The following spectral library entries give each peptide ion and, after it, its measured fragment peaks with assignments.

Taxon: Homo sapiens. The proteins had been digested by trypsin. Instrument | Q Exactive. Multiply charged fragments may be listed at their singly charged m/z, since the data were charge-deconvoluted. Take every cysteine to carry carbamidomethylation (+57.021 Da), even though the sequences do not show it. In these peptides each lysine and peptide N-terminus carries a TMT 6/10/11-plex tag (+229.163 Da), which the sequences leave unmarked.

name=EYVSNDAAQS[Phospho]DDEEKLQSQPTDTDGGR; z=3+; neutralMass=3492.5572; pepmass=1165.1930
138.05 [11]
144.07 [1]
158.09 [1] (y1-NH3)
168.07 [5]
175.12 [2] (y1)
186.08 [4]
204.09 [9]
230.17 [9] (cleaved tag)
274.09 [3]
289.16 [23] (y3)
331.22 [2] (a1)
359.21 [9] (b1)
366.14 [3]
494.28 [2] (a2)
505.24 [16] (y5)
522.28 [10] (b2)
593.35 [3] (a3)
621.34 [10] (b3)
708.38 [3] (b4)
801.34 [1] (y8-NH3)
818.36 [13] (y8)
822.42 [2] (b5)
937.45 [18] (b6)
1008.48 [7] (b7)
1033.46 [7] (y10)
1079.52 [6] (b8)
1095.02 [1] (y18-H3PO4++)
1150.53 [1]
1161.52 [4] (y11)
1207.59 [1] (b9)
1274.60 [5] (y12)
1281.11 [2]
1391.63 [2] (b11-H3PO4)
1506.65 [2] (b12-H3PO4)
1519.20 [1] (y26-H3PO4++)
1631.85 [3] (y13)
1871.92 [2] (y15-H2O)
1889.94 [9] (y15)
2004.97 [8] (y16)
2119.99 [8] (y17)
2235.08 [4] (b16-H3PO4)
2363.14 [5] (b17-H3PO4)
2459.15 [10] (y21-H3PO4)
2578.23 [5] (b19-H3PO4)
2775.25 [4] (y24-H3PO4)
2873.31 [2]
2891.36 [6] (b22-H3PO4)
3107.43 [7] (b24-H3PO4)
3219.45 [2]
3222.45 [1]
3238.46 [18]
3377.57 [23]
3395.59 [100]
3412.59 [12]
3493.57 [3] (precursor)
Certainty: 99%

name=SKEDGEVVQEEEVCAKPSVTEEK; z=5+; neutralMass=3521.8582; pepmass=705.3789
110.07 [1]
133.04 [3] (immonium C(cam))
167.08 [1] (PS-H2O internal)
185.09 [1] (PS internal)
195.08 [1]
213.09 [1] (TE-H2O internal)
228.13 [2] (VQ internal)
230.17 [28] (cleaved tag)
231.10 [3] (TE internal)
241.08 [7] (EE-H2O internal)
258.11 [3] (QE internal)
259.09 [3] (EE internal)
295.17 [1]
313.24 [1]
352.11 [1]
370.12 [1]
376.28 [17] (y1)
386.26 [2]
429.30 [5] (AK internal)
487.31 [1] (y2-H2O)
488.28 [2] (b5++)
498.18 [1]
505.32 [17] (y2)
520.61 [2]
562.34 [1]
589.33 [17] (CAK internal)
634.36 [4] (y3)
660.38 [4]
674.39 [1]
699.83 [1]
735.41 [15] (y4)
766.42 [1]
772.41 [2]
830.11 [1]
835.78 [3] (b16+++)
836.43 [1] (b11-NH3++)
918.00 [5] (y12++)
918.53 [27] (b4)
921.51 [1] (y6)
983.03 [2]
1018.56 [40] (y7)
1047.54 [2]
1076.60 [18] (a6)
1104.59 [86] (b6)
1175.67 [17] (a7)
1203.66 [100] (b7)
1274.73 [5] (a8)
1302.72 [3]
1302.73 [64] (b8)
1375.81 [16] (y8)
1402.80 [5] (a9)
1409.78 [10]
1410.67 [3]
1430.79 [49] (b9)
1446.86 [21] (y9)
1451.76 [2]
1559.83 [34] (b10)
1606.89 [56] (y10)
1688.87 [26] (b11)
1705.95 [27] (y11)
1789.92 [8] (a12)
1799.90 [2] (b12-H2O)
1817.92 [24] (b12)
2293.82 [1]
2670.19 [1]
Certainty: 99%

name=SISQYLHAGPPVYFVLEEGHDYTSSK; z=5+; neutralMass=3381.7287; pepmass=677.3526
110.07 [59] (immonium H)
119.05 [7]
120.08 [58] (immonium F)
122.07 [1]
136.08 [69] (immonium Y)
155.08 [5] (GP internal)
167.09 [8] (GH-CO internal)
169.13 [6] (PV-CO internal)
178.06 [1]
178.13 [4]
181.11 [3] (HA-CO internal)
185.16 [4] (VL-CO internal)
195.09 [9] (GH internal)
197.13 [1] (PV internal)
209.09 [3]
209.10 [2] (HA internal)
213.16 [1] (VL internal)
215.14 [7] (LE-CO internal)
219.15 [7] (FV-CO internal)
223.15 [2] (y2-H2O++)
226.12 [2] (AGP internal)
230.17 [31] (cleaved tag)
235.08 [2]
241.08 [1]
243.13 [3] (LE internal)
247.14 [2] (FV internal)
248.11 [4]
253.09 [11] (HD internal)
266.12 [5] (HAG internal)
266.19 [10]
283.14 [8] (YF-CO internal)
294.12 [6]
294.18 [7] (PPV internal)
306.12 [2] (EGH-H2O internal)
310.11 [11] (GHD internal)
311.14 [5] (YF internal)
317.20 [6] (b1)
323.21 [4]
324.13 [5] (EGH internal)
376.27 [27] (y1)
391.17 [2]
394.24 [2]
398.14 [1]
402.29 [3] (a2)
407.17 [6]
416.16 [2] (HDY internal)
421.15 [7]
430.29 [8] (b2)
435.16 [4]
439.16 [4] (EGHD internal)
453.17 [1] (EEGH internal)
461.26 [1]
463.31 [24] (y2)
473.33 [1]
517.32 [10] (b3)
533.77 [2] (y7++)
534.34 [1]
538.26 [5]
544.76 [3]
550.19 [12]
550.34 [35] (y3)
556.21 [1]
568.20 [2]
584.82 [2] (b9-H2O++)
617.38 [6] (a4)
626.80 [2] (y9++)
627.37 [4] (b4-H2O)
644.38 [1]
645.38 [52] (b4)
651.39 [28] (y4)
681.28 [4]
682.32 [1] (y10-H2O++)
685.25 [2]
703.27 [3]
747.86 [2] (y11++)
780.44 [16] (a5)
796.44 [2] (y5-H2O)
807.44 [4]
807.95 [5]
808.44 [91] (b5)
814.45 [28] (y5)
893.53 [6] (a6)
920.52 [1]
921.52 [94] (b6)
929.48 [24] (y6)
938.54 [1]
1030.59 [12] (a7)
1058.58 [59] (b7)
1129.62 [34] (b8)
1167.07 [1]
1186.64 [100] (b9)
1283.69 [24] (b10)
1352.75 [10]
1451.82 [44] (a12)
1479.81 [24] (b12)
1642.88 [10] (b13)
Certainty: 99%

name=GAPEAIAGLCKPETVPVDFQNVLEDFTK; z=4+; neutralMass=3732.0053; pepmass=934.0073
118.81 [2]
120.08 [3] (immonium F)
121.75 [2]
123.29 [2]
123.43 [2]
131.23 [2]
132.07 [2]
158.31 [2]
163.01 [2]
197.13 [2] (VP internal)
210.20 [2]
230.17 [29] (cleaved tag)
235.11 [5] (DF-CO internal)
263.10 [3] (DF internal)
283.33 [3]
287.19 [3] (b1)
312.15 [8] (PVD internal)
329.19 [3]
333.81 [3]
345.99 [3]
355.09 [3]
358.23 [13] (b2)
372.61 [3]
376.27 [34] (y1)
384.73 [3]
386.13 [6]
448.80 [4]
477.32 [23] (y2)
518.29 [4] (CK internal)
533.59 [3]
538.33 [3]
573.09 [3]
580.29 [3]
584.32 [4] (b4)
624.39 [20] (y3)
631.58 [3]
655.36 [15] (b5)
740.43 [5]
749.96 [3]
768.44 [13] (b6)
839.48 [4] (b7)
862.99 [4]
868.46 [25] (y5)
876.99 [18] (b13++)
896.51 [5] (b8)
905.51 [8]
918.51 [4] (b14-H2O++)
928.83 [4]
955.53 [6]
957.33 [4]
963.05 [11]
968.54 [5] (b15-NH3++)
969.05 [7]
981.54 [41] (y6)
1009.60 [4]
1071.94 [4]
1082.52 [3]
1152.15 [4]
1186.64 [5]
1239.15 [3]
1496.93 [10]
1526.87 [56] (b11)
1705.26 [4]
1854.01 [46] (b14)
1953.08 [100] (b15)
1998.07 [4]
2156.21 [12]
2264.23 [27] (b18)
2517.53 [4]
2953.64 [25]
Certainty: 99%